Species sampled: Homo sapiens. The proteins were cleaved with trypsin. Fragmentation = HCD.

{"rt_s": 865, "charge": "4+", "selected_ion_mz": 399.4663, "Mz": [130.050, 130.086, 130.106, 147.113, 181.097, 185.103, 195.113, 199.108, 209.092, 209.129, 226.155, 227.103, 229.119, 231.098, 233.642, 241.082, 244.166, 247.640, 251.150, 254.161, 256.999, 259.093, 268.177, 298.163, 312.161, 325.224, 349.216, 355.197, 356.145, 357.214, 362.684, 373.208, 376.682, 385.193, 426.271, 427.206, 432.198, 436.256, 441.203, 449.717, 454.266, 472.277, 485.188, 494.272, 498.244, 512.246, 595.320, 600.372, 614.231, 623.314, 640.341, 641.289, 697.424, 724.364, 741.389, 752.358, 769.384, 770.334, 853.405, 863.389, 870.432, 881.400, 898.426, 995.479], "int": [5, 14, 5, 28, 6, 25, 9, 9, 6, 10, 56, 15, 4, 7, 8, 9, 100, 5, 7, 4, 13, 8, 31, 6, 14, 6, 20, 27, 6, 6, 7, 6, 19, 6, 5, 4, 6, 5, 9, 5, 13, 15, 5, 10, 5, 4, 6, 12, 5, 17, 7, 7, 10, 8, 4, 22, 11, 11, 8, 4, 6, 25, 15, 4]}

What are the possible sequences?
KRPEEEEPKVEPK, almost certain

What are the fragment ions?
130.086  y1-NH3
147.113  y1
199.108  internal-PE-CO
209.092  internal-PE-H2O
226.155  y2-H2O
227.103  internal-PE
229.119  internal-VE
231.098  internal-EE-CO
241.082  internal-EE-H2O
244.166  y2
247.640  b4-NH3^2+
254.161  internal-RP
259.093  internal-EE
268.177  b2-NH3
312.161  b5-NH3^2+
325.224  internal-PKV
349.216  y6^2+
355.197  y3-H2O
356.145  internal-PEE
357.214  internal-KVE
373.208  y3
376.682  b6-NH3^2+
385.193  b6^2+
441.203  b7-NH3^2+
449.717  b7^2+
454.266  y4-H2O
472.277  y4
485.188  internal-PEEE
494.272  b4-NH3
498.244  b8^2+
512.246  internal-RPEE
600.372  y5
614.231  internal-PEEEE
623.314  b5-NH3
640.341  b5
697.424  y6
741.389  a6
752.358  b6-NH3
769.384  b6
870.432  a7
881.400  b7-NH3
898.426  b7
995.479  b8